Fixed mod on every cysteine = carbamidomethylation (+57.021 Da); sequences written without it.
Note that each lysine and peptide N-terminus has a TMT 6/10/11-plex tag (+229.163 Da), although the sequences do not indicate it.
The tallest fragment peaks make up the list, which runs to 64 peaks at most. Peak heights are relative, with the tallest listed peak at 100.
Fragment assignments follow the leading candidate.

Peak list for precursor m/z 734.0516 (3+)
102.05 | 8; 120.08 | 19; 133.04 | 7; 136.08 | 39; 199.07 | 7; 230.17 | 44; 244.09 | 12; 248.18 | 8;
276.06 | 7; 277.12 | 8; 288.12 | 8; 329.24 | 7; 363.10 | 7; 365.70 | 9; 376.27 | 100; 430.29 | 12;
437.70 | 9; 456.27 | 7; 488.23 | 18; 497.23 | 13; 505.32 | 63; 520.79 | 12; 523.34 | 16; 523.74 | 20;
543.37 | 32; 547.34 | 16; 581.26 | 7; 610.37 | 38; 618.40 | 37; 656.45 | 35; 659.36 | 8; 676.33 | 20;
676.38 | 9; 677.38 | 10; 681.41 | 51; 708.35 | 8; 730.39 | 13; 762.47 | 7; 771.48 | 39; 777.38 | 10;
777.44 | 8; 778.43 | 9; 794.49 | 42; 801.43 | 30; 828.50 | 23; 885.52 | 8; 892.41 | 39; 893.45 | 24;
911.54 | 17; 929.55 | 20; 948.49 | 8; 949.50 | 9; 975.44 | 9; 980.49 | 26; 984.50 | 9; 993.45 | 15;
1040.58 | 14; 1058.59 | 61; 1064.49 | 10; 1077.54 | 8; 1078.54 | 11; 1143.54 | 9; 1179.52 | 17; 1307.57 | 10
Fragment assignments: 376.27 [y1]; 523.34 [y2]; 610.37 [y3]; 681.41 [y4]; 794.49 [y5]; 676.33 [b4]; 777.38 [b5]; 892.41 [b6]; 993.45 [b7]; 1064.49 [b8]; 1179.52 [b9]; 1307.57 [b10]; 975.44 [b7-H2O]; 288.12 [int DTA]; 102.05 [E immonium]; 120.08 [F immonium]; 230.17 [whole tag]
Proposed sequence: ETTDTDTADQVIASFK [0.99]
Modified residues: only the fixed ones | Molecular formula: C89[13C]8H156N20[15N]2O35 | Calculated mass: 2199.1313 Da | Error: +0.8 ppm | Backbone bonds with an ion: 12 of 15 | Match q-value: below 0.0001 | Protein: Actinin alpha 4 (ACTN4, A0ABI8AA22) | Protein positions: 951-966 | Stretches of unproven order: E1-D4

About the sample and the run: This one is from Felis catus. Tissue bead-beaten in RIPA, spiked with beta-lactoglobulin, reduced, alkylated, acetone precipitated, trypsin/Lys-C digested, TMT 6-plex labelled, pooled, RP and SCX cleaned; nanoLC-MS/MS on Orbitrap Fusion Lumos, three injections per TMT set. Recorded for this sample: material: kidney cortex. Proteolysis was carried out with trypsin. The peptides were measured on Orbitrap Fusion Lumos.